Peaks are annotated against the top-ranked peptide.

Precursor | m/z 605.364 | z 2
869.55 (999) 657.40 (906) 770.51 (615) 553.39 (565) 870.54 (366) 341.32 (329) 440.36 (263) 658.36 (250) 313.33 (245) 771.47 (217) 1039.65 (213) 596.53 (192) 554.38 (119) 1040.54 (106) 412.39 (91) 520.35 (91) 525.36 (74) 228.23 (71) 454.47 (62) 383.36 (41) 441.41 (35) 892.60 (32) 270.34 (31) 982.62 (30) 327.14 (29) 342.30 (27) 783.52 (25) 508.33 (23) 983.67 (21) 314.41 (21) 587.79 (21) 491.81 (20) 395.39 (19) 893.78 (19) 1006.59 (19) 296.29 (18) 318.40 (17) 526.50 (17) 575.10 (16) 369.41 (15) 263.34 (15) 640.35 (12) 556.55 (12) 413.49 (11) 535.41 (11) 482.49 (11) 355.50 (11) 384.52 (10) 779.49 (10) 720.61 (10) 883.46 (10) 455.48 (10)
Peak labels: 657.40: y6 | 770.51: y7 | 869.55: y8 | 982.62: y9 | 1039.65: y10 | 520.35: y10 2+ | 228.23: b3 | 341.32: b4 | 440.36: b5 | 553.39: b6 | 779.49: b8 | 892.60: b9 | 1006.59: b10 | 313.33: a4 | 412.39: a5 | 525.36: a6 | 596.53: precursor-H2O 2+ | 441.41: b5 iso1 | 554.38: b6 iso1 | 658.36: y6 iso1 | 771.47: y7 iso1 | 870.54: y8 iso1 | 893.78: b9 iso1 | 983.67: y9 iso1 | 1040.54: y10 iso1
Sequences that fit:
- AVGIVLPELNGK - 0.99
Share of listed intensity explained: 92% | Bonds covered: 8 of 11 | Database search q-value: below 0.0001 | Order not shown by the fragments: A1-V2, P7-E8, G11-K12

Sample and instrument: The study's record names Bathymodiolus thermophilus and Bathymodiolus azoricus. Conditions of this sample: material: gill tissue. Enzymatic digestion was performed using trypsin. Fragment tolerance: 0.5 m/z.